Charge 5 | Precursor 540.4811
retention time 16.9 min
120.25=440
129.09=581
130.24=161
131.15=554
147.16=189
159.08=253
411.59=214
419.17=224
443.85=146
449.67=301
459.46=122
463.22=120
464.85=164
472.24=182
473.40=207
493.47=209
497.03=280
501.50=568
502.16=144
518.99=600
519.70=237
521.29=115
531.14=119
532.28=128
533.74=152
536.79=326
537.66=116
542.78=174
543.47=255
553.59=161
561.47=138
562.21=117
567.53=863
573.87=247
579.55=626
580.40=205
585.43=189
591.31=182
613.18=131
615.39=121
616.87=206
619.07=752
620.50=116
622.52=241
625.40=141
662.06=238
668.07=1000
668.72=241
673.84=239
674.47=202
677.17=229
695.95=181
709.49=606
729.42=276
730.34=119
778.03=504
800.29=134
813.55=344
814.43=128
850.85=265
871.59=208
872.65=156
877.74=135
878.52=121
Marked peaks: 129.09 -> a1 or y1-H2O | 147.16 -> y1 | 449.67 -> y15^3+ | 463.22 -> y5 | 472.24 -> b4 | 543.47 -> b5 | 567.53 -> y19^3+ | 591.31 -> y7 | 625.40 -> y14^2+ | 668.07 -> b14-H2O^2+ | 673.84 -> y15^2+ | 677.17 -> b14^2+ | 729.42 -> b7 | 730.34 -> b7 iso1 | 800.29 -> b8 | 850.85 -> y19^2+ | 871.59 -> b9
Leading candidate: RLSDAADAAKPGAKPDAGKESAGASASAK
Confidence: secure
Mods: none
Formula: C111H188N36O42
Calculated monoisotopic mass: 2697.3682 Da
Error: +0.3 ppm
Matched intensity: 31%
Bond coverage: 11 of 28
Protein: Translation initiation factor 2 (TK0001_5588, A0A2N9AXV3)
Location: 259-287
Protein's organism: Methylorubrum extorquens

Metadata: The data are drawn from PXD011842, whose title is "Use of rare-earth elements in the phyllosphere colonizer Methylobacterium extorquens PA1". The sample analysed here came from Methylorubrum extorquens PA1. Conditions of this sample: strain: PA1; material: bacterial cells; setting: in planta (Arabidopsis thaliana phyllosphere). Protease for the digest: trypsin. These are HCD spectra acquired on Orbitrap Fusion. Expect fragment mass errors of up to 0.5 m/z.